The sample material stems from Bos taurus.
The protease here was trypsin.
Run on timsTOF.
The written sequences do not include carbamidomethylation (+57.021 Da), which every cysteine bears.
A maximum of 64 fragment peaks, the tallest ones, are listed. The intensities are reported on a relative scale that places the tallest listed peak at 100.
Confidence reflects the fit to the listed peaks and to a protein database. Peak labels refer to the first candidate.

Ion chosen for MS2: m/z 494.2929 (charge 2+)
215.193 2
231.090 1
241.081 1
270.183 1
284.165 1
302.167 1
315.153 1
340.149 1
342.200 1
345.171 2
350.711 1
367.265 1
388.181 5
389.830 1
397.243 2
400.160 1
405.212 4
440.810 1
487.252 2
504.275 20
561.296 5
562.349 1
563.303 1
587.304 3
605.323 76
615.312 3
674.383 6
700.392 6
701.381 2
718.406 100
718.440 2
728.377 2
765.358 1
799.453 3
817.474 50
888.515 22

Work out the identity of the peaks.
270.183 is b3; 302.167 is int TVT; 388.181 is y3-NH3; 405.212 is y3; 487.252 is y4-NH3; 504.275 is y4; 605.323 is y5; 700.392 is y6-H2O; 701.381 is y6-NH3; 718.406 is y6; 817.474 is y7; 888.515 is y8

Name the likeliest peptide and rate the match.
VAVLTVTER [0.99]